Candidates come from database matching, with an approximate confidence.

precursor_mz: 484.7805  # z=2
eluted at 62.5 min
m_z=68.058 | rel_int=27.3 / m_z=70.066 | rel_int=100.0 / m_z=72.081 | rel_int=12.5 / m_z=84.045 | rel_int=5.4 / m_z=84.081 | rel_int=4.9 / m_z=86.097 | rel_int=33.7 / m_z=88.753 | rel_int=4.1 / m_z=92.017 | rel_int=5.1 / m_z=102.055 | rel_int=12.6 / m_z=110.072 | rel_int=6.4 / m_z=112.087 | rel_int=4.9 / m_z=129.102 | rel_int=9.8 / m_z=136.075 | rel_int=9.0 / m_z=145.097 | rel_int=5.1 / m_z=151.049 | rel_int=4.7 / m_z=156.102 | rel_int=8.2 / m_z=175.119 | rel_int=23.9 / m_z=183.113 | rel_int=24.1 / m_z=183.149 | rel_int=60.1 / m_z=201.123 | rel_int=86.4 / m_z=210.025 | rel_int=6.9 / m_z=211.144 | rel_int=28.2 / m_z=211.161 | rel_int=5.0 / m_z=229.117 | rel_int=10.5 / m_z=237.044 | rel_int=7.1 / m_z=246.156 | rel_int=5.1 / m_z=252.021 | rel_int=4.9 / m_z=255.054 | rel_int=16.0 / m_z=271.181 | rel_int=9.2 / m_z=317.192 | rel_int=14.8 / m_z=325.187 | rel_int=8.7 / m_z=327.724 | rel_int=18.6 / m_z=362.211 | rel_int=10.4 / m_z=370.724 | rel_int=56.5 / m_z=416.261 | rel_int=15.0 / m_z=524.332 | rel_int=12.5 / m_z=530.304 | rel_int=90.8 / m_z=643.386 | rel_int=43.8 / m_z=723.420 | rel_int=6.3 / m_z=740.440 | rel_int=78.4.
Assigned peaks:
ion	m/z
y1 +R	175.12
y2 +A	246.16
y3 +A	317.19
y4 +V	416.26
y5 +N	530.30
y6 +L	643.39
y7 +P	740.44
y7^2	370.72
b2 +EV	229.12
y7-NH3	723.42
y7-NH3^2	362.21
a1	102.06
a2	201.12
internal PL-CO	183.15
internal PL	211.14
internal PLN	325.19
Imm-P	70.07
Imm-V	72.08
Imm-E-H2O	84.05
Imm-L/I	86.10
Imm-R-NH3	112.09
Peptide candidates:
1) EVPLNVAAR: 99%
Modifications: none
Calculated mass: 967.5451 Da
Matched intensity: 79%
Cleavages seen: 7 of 8
Measured neutral mass: 967.546 Da

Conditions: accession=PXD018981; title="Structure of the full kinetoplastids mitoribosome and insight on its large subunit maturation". The study covers Leishmania tarentolae and Trypanosoma cruzi cruzi. Proteolysis was carried out with trypsin. These spectra were measured on Q Exactive.